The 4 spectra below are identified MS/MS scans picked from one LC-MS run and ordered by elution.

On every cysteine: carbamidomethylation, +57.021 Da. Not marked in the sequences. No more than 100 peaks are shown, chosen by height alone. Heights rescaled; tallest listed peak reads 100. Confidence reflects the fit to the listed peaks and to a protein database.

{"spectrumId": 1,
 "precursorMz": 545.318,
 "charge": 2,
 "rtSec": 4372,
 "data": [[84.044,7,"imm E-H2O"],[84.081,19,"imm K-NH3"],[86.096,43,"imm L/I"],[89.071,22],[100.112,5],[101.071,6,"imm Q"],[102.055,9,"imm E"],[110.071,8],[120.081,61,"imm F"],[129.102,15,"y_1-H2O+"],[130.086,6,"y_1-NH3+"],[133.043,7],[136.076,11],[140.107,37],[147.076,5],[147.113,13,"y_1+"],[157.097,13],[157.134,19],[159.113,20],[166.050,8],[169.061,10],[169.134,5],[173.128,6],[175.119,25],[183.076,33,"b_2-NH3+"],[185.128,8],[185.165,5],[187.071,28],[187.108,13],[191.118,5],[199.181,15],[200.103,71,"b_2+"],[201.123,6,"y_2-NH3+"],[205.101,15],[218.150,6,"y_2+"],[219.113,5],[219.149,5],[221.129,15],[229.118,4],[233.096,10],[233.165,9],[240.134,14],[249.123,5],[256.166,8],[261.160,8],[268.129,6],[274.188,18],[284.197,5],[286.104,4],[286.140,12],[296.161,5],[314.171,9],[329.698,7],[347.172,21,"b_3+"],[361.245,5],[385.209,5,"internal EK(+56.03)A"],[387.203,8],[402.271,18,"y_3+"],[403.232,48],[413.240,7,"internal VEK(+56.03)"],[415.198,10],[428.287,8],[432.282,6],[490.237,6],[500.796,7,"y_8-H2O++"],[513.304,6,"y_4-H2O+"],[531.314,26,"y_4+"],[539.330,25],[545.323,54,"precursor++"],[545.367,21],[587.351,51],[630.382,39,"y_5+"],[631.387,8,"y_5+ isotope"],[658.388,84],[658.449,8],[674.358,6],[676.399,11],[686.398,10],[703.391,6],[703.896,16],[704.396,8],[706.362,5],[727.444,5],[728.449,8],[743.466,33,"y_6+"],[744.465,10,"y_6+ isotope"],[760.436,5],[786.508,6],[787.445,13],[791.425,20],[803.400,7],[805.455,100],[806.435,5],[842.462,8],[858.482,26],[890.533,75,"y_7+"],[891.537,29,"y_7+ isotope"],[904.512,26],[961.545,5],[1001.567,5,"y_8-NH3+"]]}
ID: AQFLVEK(+56.03)AK [90%]
Mods: propionylation on K7 | Chemical formula: C51H84N12O14 | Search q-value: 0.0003 | Protein match: Prohibitin-2 (PHB2, Q99623) | Position in protein: 210-218

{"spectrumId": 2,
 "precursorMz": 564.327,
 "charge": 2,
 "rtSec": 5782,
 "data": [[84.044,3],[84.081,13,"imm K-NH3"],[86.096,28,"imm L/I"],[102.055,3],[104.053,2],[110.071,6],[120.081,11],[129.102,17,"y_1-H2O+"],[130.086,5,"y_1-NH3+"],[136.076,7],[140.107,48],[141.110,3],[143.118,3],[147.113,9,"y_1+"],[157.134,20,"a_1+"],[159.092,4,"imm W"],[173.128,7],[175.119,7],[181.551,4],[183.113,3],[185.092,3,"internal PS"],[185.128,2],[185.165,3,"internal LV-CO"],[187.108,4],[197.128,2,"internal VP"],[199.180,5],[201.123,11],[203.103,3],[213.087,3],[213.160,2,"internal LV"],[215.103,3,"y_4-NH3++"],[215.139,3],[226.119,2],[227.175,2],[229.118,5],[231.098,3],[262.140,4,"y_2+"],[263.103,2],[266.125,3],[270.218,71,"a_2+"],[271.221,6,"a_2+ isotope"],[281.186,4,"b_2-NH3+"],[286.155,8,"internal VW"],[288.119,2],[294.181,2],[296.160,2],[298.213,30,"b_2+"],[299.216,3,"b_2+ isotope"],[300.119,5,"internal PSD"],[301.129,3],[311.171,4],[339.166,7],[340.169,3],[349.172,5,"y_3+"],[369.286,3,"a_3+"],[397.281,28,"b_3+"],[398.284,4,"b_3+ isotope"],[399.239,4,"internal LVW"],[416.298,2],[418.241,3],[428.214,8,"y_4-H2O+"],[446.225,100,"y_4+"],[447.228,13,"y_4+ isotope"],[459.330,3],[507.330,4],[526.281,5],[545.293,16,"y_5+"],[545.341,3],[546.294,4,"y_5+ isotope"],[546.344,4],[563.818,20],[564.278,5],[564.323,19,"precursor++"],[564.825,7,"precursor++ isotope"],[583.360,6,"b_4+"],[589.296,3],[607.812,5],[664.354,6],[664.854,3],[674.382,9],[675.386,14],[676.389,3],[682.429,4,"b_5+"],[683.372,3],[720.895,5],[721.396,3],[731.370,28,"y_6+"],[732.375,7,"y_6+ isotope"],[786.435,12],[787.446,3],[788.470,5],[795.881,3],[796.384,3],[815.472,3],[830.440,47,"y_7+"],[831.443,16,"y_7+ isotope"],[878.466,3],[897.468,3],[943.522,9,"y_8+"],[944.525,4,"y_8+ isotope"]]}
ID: K(+56.03)LVWVPSDK [90%]
Mods: propionylation on K1 | Chemical formula: C54H86N12O14 | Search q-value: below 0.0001 | Protein match: Myosin-9 (MYH9, P35579) | Position in protein: 30-38

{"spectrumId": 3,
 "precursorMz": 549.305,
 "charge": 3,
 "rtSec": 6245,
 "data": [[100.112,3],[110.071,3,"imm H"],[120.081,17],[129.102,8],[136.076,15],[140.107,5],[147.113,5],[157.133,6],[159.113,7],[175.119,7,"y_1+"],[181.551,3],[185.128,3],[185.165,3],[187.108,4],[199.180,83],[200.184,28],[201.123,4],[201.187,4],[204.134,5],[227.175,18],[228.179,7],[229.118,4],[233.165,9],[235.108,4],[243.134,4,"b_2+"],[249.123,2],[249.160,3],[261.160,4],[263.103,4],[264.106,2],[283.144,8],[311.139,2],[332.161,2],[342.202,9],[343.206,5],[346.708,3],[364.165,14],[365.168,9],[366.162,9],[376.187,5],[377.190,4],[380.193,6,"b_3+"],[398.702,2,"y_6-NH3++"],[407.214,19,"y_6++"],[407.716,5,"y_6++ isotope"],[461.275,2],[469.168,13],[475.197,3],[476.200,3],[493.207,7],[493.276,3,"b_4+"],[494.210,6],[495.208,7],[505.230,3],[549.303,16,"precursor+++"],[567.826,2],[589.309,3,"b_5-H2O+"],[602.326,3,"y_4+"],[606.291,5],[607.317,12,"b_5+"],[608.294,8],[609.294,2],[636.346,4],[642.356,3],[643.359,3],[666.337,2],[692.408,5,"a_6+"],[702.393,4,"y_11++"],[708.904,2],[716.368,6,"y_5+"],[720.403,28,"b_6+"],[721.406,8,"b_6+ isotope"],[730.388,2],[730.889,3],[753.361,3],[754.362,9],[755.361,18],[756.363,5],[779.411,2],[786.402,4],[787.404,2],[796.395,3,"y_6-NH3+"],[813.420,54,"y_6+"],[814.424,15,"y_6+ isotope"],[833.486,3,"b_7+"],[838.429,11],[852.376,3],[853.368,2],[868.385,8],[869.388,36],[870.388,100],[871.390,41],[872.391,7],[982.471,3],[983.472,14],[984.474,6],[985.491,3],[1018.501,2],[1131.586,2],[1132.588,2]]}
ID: ELHINLIPNK(+56.03)QDR [90%]
Mods: propionylation on K10 | Chemical formula: C72H120N22O22 | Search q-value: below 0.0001 | Protein match: Heat shock protein HSP 90-alpha (HSP90AA1, P07900) | Position in protein: 75-87

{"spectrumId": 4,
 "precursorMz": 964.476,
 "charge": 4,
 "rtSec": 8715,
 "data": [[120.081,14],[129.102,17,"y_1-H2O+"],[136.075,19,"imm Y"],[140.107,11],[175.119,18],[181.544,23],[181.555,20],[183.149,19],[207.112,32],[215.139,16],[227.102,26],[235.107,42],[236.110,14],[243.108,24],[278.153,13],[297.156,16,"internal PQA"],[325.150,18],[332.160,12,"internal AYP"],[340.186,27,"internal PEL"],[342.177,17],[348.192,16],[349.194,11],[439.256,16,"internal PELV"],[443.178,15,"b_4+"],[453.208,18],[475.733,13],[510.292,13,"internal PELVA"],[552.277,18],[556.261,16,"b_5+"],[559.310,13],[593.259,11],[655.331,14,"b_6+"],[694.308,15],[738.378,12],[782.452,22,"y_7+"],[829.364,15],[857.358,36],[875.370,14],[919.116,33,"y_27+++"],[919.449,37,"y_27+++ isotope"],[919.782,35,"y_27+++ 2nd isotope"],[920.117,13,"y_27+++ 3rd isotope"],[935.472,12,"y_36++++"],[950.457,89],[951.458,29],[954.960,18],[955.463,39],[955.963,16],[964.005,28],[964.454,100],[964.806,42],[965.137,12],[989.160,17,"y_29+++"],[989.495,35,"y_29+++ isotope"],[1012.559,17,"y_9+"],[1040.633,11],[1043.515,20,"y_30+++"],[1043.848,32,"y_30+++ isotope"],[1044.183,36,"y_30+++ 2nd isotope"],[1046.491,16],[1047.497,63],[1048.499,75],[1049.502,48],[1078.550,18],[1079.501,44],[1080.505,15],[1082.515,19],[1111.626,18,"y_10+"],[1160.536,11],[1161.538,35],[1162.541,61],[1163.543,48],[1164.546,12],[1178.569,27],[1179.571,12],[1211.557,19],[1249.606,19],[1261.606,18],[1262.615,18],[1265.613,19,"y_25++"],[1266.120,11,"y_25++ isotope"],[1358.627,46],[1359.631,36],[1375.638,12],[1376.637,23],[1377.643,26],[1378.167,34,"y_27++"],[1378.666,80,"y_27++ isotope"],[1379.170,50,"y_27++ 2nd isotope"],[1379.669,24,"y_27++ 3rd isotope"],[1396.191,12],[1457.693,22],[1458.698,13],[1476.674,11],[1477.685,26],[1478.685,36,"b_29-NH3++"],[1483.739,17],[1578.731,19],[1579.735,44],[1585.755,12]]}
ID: DTPELVAYPLPQASSSYMHGGNPSGSVVMVSGLHQLK at M+1 [85%] / something else [15%]
Mods: none | Chemical formula: C169H265N45O54S2 | Protein match: Heterogeneous nuclear ribonucleoprotein L-like (HNRNPLL, Q8WVV9) | Position in protein: 310-346

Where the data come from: Species listed for the study: Escherichia coli and Homo sapiens. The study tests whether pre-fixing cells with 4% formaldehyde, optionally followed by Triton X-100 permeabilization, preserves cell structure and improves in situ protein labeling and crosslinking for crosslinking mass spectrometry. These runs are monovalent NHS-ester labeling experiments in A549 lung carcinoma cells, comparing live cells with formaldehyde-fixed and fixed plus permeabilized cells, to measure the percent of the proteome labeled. Enzyme used for proteolysis: trypsin. Spectra from Orbitrap Eclipse, fragmentation method HCD.